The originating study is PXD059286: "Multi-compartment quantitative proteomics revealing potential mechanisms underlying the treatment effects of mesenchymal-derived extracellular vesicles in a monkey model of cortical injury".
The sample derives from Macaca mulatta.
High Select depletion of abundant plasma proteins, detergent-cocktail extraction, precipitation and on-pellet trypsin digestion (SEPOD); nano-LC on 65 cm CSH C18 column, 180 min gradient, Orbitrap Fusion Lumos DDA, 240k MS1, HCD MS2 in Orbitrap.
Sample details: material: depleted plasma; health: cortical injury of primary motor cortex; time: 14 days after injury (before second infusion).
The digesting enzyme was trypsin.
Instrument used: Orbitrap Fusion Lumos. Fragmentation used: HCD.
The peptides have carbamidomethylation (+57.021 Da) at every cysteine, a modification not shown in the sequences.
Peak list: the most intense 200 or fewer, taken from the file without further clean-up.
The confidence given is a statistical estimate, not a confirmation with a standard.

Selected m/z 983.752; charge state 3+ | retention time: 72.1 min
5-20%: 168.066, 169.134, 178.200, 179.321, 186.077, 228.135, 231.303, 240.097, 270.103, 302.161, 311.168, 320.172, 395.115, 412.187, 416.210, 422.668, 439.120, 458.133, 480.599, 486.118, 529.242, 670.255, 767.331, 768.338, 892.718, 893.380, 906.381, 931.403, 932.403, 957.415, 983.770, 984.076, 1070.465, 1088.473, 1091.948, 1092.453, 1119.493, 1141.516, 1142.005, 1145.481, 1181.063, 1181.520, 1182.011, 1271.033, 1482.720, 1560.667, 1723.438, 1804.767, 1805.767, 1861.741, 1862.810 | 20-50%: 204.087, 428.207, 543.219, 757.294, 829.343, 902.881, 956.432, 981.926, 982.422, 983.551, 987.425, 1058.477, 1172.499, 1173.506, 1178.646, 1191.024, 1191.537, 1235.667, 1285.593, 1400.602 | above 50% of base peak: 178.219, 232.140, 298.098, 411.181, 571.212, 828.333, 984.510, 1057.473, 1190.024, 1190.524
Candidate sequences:
1) LCHCPVGYTGPFCDLDTKASCYDGR	very high
Modified residues: only the fixed ones | Theoretical neutral mass: 2948.2350 Da | Intensity explained: 63% | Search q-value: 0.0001 | Neutral mass: 2948.234 Da
Fragment assignments: 232.140 [y2], 828.333 [y7], 1190.524 [y21 2+ isotope], 298.098 [int(CH)], 571.212 [b4], 1190.024 [y21 2+], 1057.473 [y9], 411.181 [b3], 757.294 [y6], 1172.499 [y10], 1285.593 [y11], 956.432 [y8], 543.219 [a4], 1191.024 [y21 2+ 2nd isotope], 1400.602 [y12], 982.422 [y17 2+ isotope], 1058.477 [y9 isotope], 829.343 [y7 isotope], 1173.506 [y10 isotope], 981.926 [y17 2+], 987.425 [b8], 902.881 [y15 2+], 1804.767 [y15], 1560.667 [y13], 1092.453 [y19 2+ isotope], 529.242 [y9 2+], 1091.948 [y19 2+], 767.331 [b6], 1141.516 [y20 2+], 670.255 [y5], 931.403 [y16 2+], 1088.473 [b9], 1145.481 [b10], 270.103 [int(CH-CO)], 1805.767 [y15 isotope], 1070.465 [b9-H2O], 1181.520 [y21-NH3 2+], 892.718 [y23 3+], 768.338 [b6 isotope], 412.187 [b3 isotope]